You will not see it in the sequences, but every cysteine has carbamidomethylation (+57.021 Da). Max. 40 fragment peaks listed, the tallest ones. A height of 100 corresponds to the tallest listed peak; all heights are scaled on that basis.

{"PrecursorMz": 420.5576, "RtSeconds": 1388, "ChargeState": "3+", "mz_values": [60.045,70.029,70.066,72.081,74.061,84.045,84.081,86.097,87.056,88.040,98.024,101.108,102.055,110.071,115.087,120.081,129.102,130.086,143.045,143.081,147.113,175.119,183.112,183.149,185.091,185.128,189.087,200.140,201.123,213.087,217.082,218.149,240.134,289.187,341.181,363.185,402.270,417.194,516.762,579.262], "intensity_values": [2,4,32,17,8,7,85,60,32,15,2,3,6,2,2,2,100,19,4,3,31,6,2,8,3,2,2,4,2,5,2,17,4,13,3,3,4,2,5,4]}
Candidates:
- NDTKLDGNLAAK, 90%
PTMs: none | Elemental formula: C52H90N16O20 | Monoisotopic mass: 1258.6517 Da | Precursor error: -0.6 ppm | Matched intensity: 75% | Backbone bonds with an ion: 4 of 11 | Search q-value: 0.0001 | Measured neutral mass: 1258.651 Da | Residues whose order the peaks leave open: N1-N8
Peak assignments: {"y1²⁺": 74.061, "K-NH3 immonium": 84.081, "L/I immonium": 86.097, "a1": 87.056, "D immonium": 88.040, "K immonium": 101.108, "y1-H2O": 129.102, "y1-NH3": 130.086, "y1": 147.113, "y2-H2O": 200.140, "y2-NH3": 201.123, "y2": 218.149, "y3": 289.187, "y4": 402.270}

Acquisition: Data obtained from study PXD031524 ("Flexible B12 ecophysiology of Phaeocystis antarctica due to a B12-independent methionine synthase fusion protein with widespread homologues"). The sample was prepared from Phaeocystis antarctica. The proteins had been digested by trypsin. Instrument: Q Exactive.